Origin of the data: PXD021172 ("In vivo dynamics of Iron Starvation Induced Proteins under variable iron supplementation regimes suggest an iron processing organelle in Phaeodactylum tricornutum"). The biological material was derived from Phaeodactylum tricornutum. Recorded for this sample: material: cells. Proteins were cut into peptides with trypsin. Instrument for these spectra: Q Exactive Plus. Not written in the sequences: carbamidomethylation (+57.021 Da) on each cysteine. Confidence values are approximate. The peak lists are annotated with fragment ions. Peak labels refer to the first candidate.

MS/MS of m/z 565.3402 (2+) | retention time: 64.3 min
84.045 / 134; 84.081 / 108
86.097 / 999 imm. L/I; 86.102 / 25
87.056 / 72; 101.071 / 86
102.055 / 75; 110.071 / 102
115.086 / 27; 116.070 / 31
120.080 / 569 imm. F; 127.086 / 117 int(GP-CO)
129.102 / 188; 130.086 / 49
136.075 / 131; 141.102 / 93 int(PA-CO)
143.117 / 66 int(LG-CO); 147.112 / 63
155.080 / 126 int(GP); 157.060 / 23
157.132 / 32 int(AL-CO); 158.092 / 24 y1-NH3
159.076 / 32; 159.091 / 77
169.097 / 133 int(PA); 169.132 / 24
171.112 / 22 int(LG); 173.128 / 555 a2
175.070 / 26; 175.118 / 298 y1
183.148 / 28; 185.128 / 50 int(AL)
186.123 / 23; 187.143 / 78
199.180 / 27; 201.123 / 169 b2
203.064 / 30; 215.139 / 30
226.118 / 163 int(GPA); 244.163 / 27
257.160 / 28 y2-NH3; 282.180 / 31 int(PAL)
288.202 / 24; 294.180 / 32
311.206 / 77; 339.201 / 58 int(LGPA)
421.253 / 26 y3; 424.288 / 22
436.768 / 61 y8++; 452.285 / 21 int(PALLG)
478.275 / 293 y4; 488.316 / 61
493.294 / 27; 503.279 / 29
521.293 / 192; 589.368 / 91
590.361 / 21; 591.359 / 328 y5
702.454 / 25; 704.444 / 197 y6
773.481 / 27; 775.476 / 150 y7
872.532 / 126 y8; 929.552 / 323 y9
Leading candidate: SLGPALLGFVR
Estimated confidence: very high
Precursor error: +0.3 ppm
Backbone bonds with an ion: 8 of 10
Protein: Uncharacterized protein (PTTT1_LOCUS37760, A0A8J9TT98)
Species: Phaeodactylum tricornutum
Neutral mass: 1128.666 Da